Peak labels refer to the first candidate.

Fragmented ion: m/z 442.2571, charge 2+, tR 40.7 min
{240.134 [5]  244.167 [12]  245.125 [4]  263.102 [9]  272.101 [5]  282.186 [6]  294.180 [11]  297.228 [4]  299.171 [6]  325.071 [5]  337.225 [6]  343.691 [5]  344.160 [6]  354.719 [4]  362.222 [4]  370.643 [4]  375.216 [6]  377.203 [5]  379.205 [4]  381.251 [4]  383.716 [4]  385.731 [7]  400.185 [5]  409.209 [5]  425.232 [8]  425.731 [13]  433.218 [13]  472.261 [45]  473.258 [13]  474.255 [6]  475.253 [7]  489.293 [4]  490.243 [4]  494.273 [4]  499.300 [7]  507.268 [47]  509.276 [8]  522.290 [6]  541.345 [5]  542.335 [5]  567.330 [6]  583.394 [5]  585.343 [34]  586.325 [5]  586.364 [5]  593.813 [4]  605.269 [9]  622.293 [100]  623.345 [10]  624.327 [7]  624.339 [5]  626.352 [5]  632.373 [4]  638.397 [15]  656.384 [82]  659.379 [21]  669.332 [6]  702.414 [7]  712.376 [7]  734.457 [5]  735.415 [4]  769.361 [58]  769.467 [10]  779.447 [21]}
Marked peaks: y2 (244.167), y4 (472.261), y5 (585.343), y6 (656.384), y7 (769.467), b3 (299.171)
Possible peptides:
  NLALPMPK	99%
Mods: none; Molecular formula: C40H70N10O10S; Error: -0.1 ppm; Cleavages seen: 5 of 7; Protein's organism: Phocaeicola dorei

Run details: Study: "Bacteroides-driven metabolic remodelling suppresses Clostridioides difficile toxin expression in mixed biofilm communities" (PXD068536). Organism: Phocaeicola dorei CL02T00C15. Sample conditions: strain: CL02T00C15; medium: SAB+ broth. Protease used: trypsin. Mass spectrometer: timsTOF Pro.